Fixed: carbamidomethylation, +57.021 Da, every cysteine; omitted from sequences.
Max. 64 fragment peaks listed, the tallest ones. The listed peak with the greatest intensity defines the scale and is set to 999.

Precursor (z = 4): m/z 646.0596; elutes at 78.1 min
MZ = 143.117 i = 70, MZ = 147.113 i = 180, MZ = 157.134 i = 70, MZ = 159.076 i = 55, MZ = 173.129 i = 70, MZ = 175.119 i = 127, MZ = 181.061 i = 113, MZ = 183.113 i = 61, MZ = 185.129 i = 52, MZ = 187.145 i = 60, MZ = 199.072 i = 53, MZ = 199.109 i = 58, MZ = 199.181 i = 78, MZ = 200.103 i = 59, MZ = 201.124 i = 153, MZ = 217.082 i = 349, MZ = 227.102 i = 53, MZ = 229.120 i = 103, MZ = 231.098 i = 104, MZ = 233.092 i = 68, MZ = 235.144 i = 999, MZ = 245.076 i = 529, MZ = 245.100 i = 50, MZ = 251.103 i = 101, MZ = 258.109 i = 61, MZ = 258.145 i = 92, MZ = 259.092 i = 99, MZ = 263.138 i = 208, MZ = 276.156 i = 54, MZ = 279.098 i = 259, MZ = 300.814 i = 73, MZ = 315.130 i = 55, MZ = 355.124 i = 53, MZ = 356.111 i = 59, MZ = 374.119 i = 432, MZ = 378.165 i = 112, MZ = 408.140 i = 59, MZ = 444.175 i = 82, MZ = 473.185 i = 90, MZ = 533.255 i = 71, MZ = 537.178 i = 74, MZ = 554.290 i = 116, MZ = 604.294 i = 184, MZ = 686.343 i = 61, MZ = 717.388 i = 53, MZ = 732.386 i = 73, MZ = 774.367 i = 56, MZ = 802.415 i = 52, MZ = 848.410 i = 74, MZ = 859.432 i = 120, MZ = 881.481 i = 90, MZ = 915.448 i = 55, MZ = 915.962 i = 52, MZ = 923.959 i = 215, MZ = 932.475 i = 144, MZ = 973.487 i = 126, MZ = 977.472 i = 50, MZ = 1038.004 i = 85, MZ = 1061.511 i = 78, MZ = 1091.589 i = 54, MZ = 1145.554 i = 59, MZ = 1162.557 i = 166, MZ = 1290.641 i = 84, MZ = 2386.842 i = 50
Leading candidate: VYDEEVEDQALKTEAEKAEQEK
Probability: 0.99
Molecular formula: C109H173N27O45 | Calculated mass: 2580.2079 Da | Share of listed intensity explained: 73% | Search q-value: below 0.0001 | Precursor neutral mass: 2580.209 Da
Fragment matches: y1 +K = 147.113, y2 +E = 276.156, y4 +EQ = 533.255, y5 +A = 604.294, y6 +K = 732.386, y8 +AE = 932.475, y9 +E = 1061.511, y10 +T = 1162.557, y11 +K = 1290.641, y15^2+ = 859.432, y16^2+ +E = 923.959, y17^2+ +V = 973.487, y18^2+ +E = 1038.004, b2 +VY = 263.138, b3 +D = 378.165, y2-18 = 258.145, y8-17 = 915.448, a2 = 235.144, internal AL-28 = 157.134, internal AL = 185.129, internal QA = 200.103, internal DE-28 = 217.082, internal TE = 231.098, internal DE = 245.076, internal YD-28 = 251.103, internal EQ = 258.109, internal EE = 259.092, internal YD = 279.098, internal DQA = 315.130, internal DEE-18 = 356.111, internal DEE = 374.119, internal YDE = 408.140, internal EDQA = 444.175, internal DEEV = 473.185, internal YDEE = 537.178

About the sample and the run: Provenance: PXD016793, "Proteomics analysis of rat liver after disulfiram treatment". Source species: Rattus norvegicus. Sample conditions: strain: Sprague-Dawley; material: liver; treatment: disulfiram; dose: 100 mg/kg body weight; medium: standard diet; time: 12 weeks. Cleavage enzyme: trypsin. Setup: Q Exactive, HCD.